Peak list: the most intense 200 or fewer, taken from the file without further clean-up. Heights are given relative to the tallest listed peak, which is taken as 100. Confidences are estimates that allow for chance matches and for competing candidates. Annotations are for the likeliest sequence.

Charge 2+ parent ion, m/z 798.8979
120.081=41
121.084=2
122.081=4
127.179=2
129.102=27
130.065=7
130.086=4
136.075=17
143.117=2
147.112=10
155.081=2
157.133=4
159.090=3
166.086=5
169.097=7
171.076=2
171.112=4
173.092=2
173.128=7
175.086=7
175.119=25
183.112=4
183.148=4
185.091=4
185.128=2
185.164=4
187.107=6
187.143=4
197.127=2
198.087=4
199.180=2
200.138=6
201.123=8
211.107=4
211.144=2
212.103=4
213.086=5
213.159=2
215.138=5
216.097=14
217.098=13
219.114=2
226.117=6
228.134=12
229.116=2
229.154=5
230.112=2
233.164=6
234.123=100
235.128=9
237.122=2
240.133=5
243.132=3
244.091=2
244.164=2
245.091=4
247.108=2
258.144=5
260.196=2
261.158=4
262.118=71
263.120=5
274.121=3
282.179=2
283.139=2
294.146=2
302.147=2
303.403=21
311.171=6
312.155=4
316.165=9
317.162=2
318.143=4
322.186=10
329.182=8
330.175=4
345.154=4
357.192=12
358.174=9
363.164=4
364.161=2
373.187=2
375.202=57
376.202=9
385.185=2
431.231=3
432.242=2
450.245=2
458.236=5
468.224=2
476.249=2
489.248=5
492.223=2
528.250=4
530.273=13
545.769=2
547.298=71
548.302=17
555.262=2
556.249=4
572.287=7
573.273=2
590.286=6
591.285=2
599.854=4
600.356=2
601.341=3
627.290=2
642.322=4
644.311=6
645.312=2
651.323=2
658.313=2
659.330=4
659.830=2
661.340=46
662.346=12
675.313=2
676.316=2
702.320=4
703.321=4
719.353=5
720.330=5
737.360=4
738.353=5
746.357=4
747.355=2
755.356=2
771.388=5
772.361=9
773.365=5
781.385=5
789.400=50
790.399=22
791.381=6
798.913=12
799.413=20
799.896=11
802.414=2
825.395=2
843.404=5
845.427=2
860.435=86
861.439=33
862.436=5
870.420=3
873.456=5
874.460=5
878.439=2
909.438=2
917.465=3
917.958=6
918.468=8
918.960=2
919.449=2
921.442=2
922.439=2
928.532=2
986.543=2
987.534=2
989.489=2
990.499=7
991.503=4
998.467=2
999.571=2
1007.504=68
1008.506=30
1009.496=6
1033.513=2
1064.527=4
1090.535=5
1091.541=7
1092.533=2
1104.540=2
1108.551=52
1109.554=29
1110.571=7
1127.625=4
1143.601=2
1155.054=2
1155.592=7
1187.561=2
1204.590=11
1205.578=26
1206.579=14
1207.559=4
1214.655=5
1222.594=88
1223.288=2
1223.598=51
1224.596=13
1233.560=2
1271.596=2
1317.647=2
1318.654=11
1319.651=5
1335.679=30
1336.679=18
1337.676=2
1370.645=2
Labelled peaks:
y1 175.119
y2 322.186
y3 450.245
y4 547.298
y5 661.340
y6 789.400
y7 860.435
y8 1007.504
y9 1108.551
y10 1222.594
y11 1335.679
b2 262.118
b3 375.202
b4 489.248
b5 590.286
b6 737.360
y4-NH3 530.273
y5-NH3 644.311
y7-NH3 843.404
y9-H2O 1090.535
y9-H2O(2+) 545.769
y10-H2O 1204.590
y10-NH3 1205.578
y11-NH3 1318.654
b2-NH3 245.091
b3-H2O 357.192
b3-NH3 358.174
b5-H2O 572.287
b6-H2O 719.353
b6-NH3 720.330
a2 234.123
internal-NT-H2O 198.087
internal-LN-CO 200.138
internal-NP 212.103
internal-NT 216.097
internal-FA 219.114
internal-PQ 226.117
internal-LN 228.134
internal-FL-CO 233.164
internal-FL 261.158
internal-LNT-H2O 311.171
internal-LNT 329.182
internal-NTF-H2O 345.154
internal-NTF 363.164
internal-PQF 373.187
internal-FLNT 476.249
immonium F 120.081
immonium F M+1 121.084
a2 M+1 235.128
b2 M+1 263.120
b3 M+1 376.202
y4 M+1 548.302
b5 M+1 591.285
y5-NH3 M+1 645.312
y5 M+1 662.346
y6 M+1 790.399
y7 M+1 861.439
y7 M+2 862.436
y8 M+1 1008.506
y9-H2O M+1 1091.541
y9 M+1 1109.554
y10-NH3 M+1 1206.579
y10 M+1 1223.598
y10 M+2 1224.596
y11-NH3 M+1 1319.651
y11 M+1 1336.679
y11 M+2 1337.676
Peptide: NFLNTFAQNPQFR (almost certain)
Modified residues: none | Elemental formula: C73H105N21O20 | Mass error: -2.0 ppm | Intensity explained: 70% | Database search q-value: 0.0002

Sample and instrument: The peptides result from digestion with trypsin. The fragments were produced by HCD.